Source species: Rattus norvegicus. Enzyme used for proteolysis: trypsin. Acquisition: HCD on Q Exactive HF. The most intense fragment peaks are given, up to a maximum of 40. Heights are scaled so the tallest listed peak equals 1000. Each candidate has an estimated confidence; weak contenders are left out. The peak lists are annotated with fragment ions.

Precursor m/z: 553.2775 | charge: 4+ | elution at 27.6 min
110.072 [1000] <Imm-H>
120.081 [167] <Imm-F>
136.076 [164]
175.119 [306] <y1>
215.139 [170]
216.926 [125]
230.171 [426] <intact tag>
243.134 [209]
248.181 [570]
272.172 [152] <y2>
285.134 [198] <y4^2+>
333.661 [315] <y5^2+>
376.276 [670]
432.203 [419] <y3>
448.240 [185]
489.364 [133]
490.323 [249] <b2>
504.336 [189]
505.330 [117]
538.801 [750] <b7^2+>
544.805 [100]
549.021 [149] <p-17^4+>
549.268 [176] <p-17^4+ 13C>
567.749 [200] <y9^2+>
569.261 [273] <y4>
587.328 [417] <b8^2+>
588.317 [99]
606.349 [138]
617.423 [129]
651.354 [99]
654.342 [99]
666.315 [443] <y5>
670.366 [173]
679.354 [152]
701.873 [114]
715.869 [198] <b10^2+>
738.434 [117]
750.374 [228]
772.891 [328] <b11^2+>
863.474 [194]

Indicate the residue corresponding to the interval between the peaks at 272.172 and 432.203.
Gap 160.031: cysteine (C) with carbamidomethylation, residue mass 160.031.

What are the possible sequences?
- (tmt)-FLISDRDPPC(cam)NPHC(cam)PR: confident, 99%

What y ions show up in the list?
y1, y2, y3, y4, y5 and y9.

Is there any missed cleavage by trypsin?
The enzyme failed to cut after R6, giving a count of 1.

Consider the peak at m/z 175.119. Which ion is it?
The peak at m/z 175.119 is assigned to y1, which represents the last residue (R), charge 1+.